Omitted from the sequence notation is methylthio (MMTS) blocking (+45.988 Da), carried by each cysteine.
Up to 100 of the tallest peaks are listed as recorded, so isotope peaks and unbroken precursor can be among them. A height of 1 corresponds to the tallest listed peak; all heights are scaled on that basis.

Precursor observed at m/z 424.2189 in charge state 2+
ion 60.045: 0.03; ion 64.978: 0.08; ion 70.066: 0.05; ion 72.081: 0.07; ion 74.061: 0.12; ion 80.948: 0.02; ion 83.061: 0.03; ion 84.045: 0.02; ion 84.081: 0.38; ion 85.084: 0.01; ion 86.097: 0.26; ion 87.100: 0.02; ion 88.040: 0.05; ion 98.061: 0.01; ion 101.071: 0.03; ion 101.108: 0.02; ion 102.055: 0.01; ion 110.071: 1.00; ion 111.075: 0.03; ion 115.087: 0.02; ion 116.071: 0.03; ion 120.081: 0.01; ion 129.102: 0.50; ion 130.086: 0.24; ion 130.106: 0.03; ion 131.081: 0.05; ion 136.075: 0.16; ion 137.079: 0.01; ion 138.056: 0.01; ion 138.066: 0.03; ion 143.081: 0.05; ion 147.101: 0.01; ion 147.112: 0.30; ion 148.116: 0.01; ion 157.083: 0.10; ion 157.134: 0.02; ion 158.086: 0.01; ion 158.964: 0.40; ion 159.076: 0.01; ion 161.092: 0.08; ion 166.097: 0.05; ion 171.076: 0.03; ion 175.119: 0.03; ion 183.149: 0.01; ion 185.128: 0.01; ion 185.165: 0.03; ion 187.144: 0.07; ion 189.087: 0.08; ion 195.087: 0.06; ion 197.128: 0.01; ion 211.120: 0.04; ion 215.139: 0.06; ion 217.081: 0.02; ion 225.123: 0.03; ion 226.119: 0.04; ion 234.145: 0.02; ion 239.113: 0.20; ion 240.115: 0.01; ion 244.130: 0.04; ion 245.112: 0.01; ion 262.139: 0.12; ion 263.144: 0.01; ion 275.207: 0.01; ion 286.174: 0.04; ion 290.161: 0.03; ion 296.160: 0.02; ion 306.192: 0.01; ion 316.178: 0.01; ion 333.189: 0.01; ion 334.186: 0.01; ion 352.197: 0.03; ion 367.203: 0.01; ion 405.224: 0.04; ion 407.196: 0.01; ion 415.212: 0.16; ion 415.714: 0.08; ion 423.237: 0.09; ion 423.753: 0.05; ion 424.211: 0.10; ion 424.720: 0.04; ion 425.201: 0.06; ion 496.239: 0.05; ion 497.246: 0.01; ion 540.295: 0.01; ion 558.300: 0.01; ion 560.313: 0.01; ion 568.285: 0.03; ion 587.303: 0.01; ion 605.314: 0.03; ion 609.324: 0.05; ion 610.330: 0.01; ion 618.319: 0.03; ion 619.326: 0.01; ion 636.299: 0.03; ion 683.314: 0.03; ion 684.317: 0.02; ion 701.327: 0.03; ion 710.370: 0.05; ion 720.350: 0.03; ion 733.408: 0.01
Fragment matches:
74.061	imm T
84.081	imm K-NH3
85.084	imm K-NH3 iso1
86.097	imm L/I
87.100	imm L/I iso1
88.040	imm D
101.108	imm K
110.071	imm H
111.075	imm H iso1
129.102	y1-H2O
130.086	y1-NH3
130.106	y1-H2O iso1
136.075	imm Y
137.079	imm Y iso1
147.112	y1
148.116	y1 iso1
157.134	internal LA-CO
185.128	internal LA
187.144	internal TL-CO
197.128	internal TL-H2O
211.120	a2
215.139	internal TL
239.113	b2
240.115	b2 iso1
244.130	y2-H2O
245.112	y2-NH3
262.139	y2
263.144	y2 iso1
286.174	internal TLA
296.160	y5-H2O^2
334.186	b3-H2O
352.197	b3
405.224	b4-H2O
407.196	y3-H2O
415.212	precursor-H2O^2
415.714	precursor-H2O^2 iso1
496.239	y4
497.246	y4 iso1
568.285	b5-H2O
609.324	y5
610.330	y5 iso1
683.314	b6-H2O
684.317	b6-H2O iso1
701.327	b6
710.370	y6
Matches:
  HTLAYDK, probability 99%
Mods: none
Molecular formula: C38H58N10O12
Theoretical neutral mass: 846.4236 Da
Precursor mass error: -0.4 ppm
Matched intensity: 67%
Cleavages seen: 5 of 6
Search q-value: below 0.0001
Source protein: Pre-mRNA-processing-splicing factor 8 (PRPF8, Q6P2Q9)
Organism: Homo sapiens

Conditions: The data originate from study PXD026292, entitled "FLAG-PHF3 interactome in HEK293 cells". Sample: Homo sapiens. Sample conditions: strain: HEK293T; material: cells (anti-FLAG immunoprecipitate); time: 48 h after transfection; extract: glycine eluate, trypsin digest. Digestion: trypsin. Recorded with HCD fragmentation (instrument: Q Exactive).